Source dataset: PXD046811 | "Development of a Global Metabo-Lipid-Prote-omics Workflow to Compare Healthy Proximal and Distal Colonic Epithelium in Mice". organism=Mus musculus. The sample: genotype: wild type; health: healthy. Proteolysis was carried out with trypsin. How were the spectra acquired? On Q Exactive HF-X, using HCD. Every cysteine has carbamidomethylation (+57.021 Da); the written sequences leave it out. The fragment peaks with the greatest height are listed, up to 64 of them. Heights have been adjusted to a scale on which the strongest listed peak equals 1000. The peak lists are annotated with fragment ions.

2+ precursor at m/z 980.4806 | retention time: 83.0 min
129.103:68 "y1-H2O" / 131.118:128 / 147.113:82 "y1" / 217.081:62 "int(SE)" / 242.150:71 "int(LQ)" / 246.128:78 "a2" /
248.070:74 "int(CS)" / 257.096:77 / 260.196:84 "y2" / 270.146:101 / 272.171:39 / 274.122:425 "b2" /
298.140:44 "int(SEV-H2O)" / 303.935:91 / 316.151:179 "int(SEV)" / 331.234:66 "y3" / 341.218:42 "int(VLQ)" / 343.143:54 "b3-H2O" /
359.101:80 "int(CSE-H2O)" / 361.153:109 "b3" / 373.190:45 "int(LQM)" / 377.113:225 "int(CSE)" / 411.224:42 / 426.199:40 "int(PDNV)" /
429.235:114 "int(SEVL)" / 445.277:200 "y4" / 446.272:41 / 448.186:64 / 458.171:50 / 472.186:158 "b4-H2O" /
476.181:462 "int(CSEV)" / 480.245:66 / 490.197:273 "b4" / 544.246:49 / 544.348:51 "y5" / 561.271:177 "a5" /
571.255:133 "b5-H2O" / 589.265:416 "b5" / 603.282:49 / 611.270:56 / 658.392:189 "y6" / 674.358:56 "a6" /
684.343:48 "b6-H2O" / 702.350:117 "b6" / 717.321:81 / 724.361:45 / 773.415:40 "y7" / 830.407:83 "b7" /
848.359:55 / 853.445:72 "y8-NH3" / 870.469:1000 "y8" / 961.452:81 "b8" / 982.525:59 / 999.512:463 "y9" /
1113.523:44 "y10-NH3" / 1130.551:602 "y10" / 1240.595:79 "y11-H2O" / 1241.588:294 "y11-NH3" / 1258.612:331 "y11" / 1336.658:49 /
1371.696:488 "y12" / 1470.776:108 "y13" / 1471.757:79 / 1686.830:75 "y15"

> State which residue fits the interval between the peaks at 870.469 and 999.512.
They sit 129.043 apart, and that matches glutamate (E) (residue mass 129.043).

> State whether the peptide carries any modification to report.
Modifications to report: none.

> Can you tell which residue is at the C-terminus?
Lysine (K).

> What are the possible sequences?
ICSEVLQMEPDNVNALK (0.99)

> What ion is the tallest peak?
It is y8 at m/z 870.469: the last 8 residues (PDNVNALK), charge 1+.

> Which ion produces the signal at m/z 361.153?
The signal at m/z 361.153 is annotated b3: the first 3 residues (ICS), charge 1+.

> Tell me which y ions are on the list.
y1, y2, y3, y4, y5, y6, y7, y8, y9, y10, y11, y12, y13 and y15.